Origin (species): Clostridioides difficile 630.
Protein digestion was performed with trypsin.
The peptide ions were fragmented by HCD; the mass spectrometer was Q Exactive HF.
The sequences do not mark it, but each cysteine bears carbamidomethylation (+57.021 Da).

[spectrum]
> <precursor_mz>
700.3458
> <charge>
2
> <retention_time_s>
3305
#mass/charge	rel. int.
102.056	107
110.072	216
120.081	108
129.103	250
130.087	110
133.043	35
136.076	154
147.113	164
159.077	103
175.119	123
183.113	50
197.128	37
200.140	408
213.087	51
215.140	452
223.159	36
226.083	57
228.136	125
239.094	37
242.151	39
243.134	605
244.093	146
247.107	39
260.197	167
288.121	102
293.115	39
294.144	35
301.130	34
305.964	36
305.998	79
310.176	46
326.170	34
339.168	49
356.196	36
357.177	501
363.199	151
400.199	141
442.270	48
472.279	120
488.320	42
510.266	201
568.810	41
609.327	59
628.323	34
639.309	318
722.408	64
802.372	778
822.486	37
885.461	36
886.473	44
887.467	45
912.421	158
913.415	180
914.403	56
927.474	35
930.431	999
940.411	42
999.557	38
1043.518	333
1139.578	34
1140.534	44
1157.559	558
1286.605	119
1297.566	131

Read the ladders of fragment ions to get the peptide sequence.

From precursor m/z 700.3458 and charge 2+, the neutral mass comes to 1398.677 Da.

y ladder (C-terminus first), start = water + proton (19.018):
y1 175.119: +156.101 = R
y3 363.199: +188.080 = possibly G + M, or S + T (order not shown)
y4 510.266: +147.067 = F
y5 639.309: +129.043 = E
y6 802.372: +163.063 = Y
y7 930.431: +128.059 = Q
y8 1043.518: +113.087 = L/I
y9 1157.559: +114.041 = N
y10 1286.605: +129.046 = E
How far from the last y ion to MH+? 113.08 = L/I

b ladder, starting at 1.007 for a proton, read from the N-terminus:
b2 243.134: +242.127 = possibly E + L/I, or K + N (order not shown)
b3 357.177: +114.043 = N

Reading, N- to C-terminus: LENLQYEF[188.080 Da]R (unresolved stretches are given as masses). Read L as L or I.

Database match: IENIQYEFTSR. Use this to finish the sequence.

The gap of 188.080 is TS, calculated 188.080.
Total: 1398.678 Da calculated, 1398.677 Da from the precursor.

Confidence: near certain, 99%
Peak labels:
m/z 102.06: Imm-E
m/z 120.08: Imm-F
m/z 136.08: Imm-Y
m/z 175.12: y1
m/z 200.14: NI-CO internal
m/z 215.14: a2
m/z 226.08: EN-H2O internal
m/z 228.14: NI internal
m/z 242.15: IQ internal
m/z 243.13: b2
m/z 244.09: EN internal
m/z 293.12: YE internal
m/z 339.17: b3-H2O
m/z 357.18: b3
m/z 363.20: y3
m/z 510.27: y4
m/z 639.31: y5
m/z 802.37: y6
m/z 912.42: y7-H2O
m/z 930.43: y7
m/z 1043.52: y8
m/z 1140.53: y9-NH3
m/z 1157.56: y9
m/z 1286.61: y10